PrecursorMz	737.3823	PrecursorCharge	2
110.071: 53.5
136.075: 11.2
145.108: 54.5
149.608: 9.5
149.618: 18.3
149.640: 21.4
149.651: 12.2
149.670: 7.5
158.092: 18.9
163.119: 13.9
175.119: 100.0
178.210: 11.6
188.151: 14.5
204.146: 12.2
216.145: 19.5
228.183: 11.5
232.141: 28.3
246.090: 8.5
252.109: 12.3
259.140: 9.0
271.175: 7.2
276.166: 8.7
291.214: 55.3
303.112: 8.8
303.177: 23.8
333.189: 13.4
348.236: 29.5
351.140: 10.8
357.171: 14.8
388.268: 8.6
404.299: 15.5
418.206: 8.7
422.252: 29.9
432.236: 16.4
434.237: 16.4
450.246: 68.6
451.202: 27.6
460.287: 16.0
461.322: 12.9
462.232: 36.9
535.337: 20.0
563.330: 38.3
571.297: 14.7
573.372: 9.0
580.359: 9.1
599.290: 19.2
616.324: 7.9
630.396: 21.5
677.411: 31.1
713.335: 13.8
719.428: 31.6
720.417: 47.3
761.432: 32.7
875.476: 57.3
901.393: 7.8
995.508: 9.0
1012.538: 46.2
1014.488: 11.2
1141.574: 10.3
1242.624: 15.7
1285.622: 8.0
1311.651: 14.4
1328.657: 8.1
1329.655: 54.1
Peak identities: 110.071 immonium H, 145.108 intact tag, 158.092 y1-17, 175.119 y1, 204.146 a1, 232.141 b1, 246.090 int(NM), 252.109 int(HN), 259.140 y2-17, 276.166 y2, 303.112 int(NMG), 333.189 b2, 434.237 a3, 451.202 b7^2, 460.287 y4, 462.232 b3, 571.297 y10^2, 573.372 y5, 599.290 b4, 630.396 y6, 713.335 b5, 761.432 y7, 875.476 y8, 901.393 b7, 995.508 y9-17, 1012.538 y9, 1014.488 b8, 1141.574 y10, 1242.624 y11
Suggested sequence: [iTRAQ4plex]-STEHNMGLALTR, 0.99
Molecular formula: C58[13C]3H104N19[15N]O20S
Monoisotopic mass: 1472.7527 Da
Error: -1.8 ppm
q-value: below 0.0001
Protein match: Alpha-1,6-mannosyl-glycoprotein 2-beta-N-acetylglucosaminyltransferase (Mgat2, Q921V5)
Location: 309-320
Protein's organism: Mus musculus
Observed mass: 1472.750 Da

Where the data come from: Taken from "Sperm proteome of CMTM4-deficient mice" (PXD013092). The sample comes from Mus musculus. Proteolysis was carried out with trypsin. Spectra from Q Exactive.